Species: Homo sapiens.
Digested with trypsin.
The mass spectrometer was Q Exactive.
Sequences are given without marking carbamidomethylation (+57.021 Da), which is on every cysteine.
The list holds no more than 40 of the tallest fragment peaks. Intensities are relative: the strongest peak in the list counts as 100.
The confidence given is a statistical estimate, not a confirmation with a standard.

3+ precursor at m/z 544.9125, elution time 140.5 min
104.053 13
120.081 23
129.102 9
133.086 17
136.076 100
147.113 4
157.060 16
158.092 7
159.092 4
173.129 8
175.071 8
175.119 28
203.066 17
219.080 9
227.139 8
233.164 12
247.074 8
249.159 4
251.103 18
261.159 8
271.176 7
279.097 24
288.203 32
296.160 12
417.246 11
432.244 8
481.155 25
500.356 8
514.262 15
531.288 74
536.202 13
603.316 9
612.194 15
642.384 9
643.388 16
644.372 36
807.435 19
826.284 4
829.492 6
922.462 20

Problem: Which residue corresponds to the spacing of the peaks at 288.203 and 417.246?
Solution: Observed 129.043, residue mass 129.043, matched to glutamate (E).

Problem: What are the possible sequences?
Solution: SDYDMVDYLNELR
Certainty: secure, 99%
Not ruled out: none close

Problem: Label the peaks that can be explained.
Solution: 104.053 [imm M], 136.076 [imm Y], 158.092 [y1-NH3+], 175.071 [a2+], 175.119 [y1+], 203.066 [b2+], 219.080 [internal DM-CO], 247.074 [internal DM], 251.103 [internal DY-CO], 271.176 [y2-NH3+], 279.097 [internal DY], 288.203 [y2+], 417.246 [y3+], 481.155 [b4+], 514.262 [y4-NH3+], 531.288 [y4+], 612.194 [b5+], 644.372 [y5+], 807.435 [y6+], 922.462 [y7+]

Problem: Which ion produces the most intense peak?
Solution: m/z 136.076 = imm Y; the immonium ion of tyrosine.

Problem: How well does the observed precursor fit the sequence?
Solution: The error is +1.2 ppm, given a calculated m/z of 544.9119.